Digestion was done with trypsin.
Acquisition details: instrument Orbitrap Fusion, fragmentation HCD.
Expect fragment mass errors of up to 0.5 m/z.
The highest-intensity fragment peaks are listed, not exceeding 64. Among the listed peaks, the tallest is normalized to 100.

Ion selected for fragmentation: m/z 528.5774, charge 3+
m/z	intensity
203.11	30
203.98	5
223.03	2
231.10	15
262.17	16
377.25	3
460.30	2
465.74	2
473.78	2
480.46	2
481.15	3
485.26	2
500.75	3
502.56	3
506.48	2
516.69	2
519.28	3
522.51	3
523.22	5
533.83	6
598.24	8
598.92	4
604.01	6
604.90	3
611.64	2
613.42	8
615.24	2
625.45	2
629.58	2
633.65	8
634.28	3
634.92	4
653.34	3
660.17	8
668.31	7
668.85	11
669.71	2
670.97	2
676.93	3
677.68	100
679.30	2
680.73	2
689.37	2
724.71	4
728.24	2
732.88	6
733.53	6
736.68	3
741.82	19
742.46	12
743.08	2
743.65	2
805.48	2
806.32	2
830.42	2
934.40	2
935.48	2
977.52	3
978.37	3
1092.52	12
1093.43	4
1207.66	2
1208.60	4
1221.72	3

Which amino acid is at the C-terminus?
Residue: lysine (K).

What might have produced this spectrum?
TESAEERKEFDDK
Reliability: high
Also possible: none found

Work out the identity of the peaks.
y2 (262.17) | y3 (377.25) | y5 (653.34) | y8(2+) (533.83) | y9(2+) (598.24) | y10(2+) (633.65) | y11(2+) (677.68) | y12(2+) (741.82) | b2 (231.10) | b10 (1207.66) | a2 (203.11)

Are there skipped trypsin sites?
The peptide has 2, after R7 and K8.